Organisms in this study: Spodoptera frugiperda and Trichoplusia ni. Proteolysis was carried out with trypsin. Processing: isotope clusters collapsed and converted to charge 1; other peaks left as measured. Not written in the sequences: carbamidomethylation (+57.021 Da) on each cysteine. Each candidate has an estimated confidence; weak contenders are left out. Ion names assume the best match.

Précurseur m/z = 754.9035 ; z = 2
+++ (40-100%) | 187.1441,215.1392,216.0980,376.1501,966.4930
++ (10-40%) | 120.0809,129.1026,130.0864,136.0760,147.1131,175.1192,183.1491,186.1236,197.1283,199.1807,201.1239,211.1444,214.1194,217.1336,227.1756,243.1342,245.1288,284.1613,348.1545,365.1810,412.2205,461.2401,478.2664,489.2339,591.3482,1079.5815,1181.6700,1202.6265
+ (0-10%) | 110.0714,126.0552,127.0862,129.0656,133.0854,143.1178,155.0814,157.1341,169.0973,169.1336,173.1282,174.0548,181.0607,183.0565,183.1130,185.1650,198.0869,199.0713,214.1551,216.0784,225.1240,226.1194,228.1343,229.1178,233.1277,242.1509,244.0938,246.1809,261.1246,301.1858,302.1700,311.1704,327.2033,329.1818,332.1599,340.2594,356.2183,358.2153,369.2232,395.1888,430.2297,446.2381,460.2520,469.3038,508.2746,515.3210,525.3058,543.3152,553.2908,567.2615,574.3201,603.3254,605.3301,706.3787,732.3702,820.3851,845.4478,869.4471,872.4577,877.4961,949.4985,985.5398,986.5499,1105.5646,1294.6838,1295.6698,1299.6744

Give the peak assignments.
129.1026: y1-H2O, 130.0864: y1-NH3, 136.0760: imm Y, 147.1131: y1, 173.1282: int(LS-CO), 183.1130: int(LS-H2O), 183.1491: int(LP-CO), 187.1441: a2, 197.1283: b2-H2O, 198.0869: int(SQ-H2O), 199.1807: int(IL-CO), 201.1239: int(LS), 211.1444: int(LP), 214.1551: int(QL-CO), 215.1392: b2, 216.0980: int(SQ), 227.1756: int(IL), 229.1178: int(DI), 233.1277: int(PY-CO), 242.1509: int(QL), 261.1246: int(PY), 284.1613: b3-H2O, 302.1700: b3, 311.1704: int(LSQ-H2O), 329.1818: int(LSQ), 332.1599: int(LW[Dioxidation]), 348.1545: y2-NH3, 365.1810: y2, 376.1501: int(PYD), 412.2205: b4-H2O, 430.2297: b4, 461.2401: y3-NH3, 478.2664: y3, 489.2339: int(LPYD), 515.3210: a5, 525.3058: b5-H2O, 543.3152: b5, 574.3201: y4-NH3, 591.3482: y4, 706.3787: y5, 820.3851: int(PYDILW[Dioxidation]), 869.4471: y6, 966.4930: y7, 1079.5815: y8, 1294.6838: y10

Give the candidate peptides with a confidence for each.
1. TLSQLPYDILW[Dioxidation]K (90%)

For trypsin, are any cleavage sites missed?
Zero missed sites.

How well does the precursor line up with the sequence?
Calculation gives m/z 754.9034, hence an error of +0.1 ppm.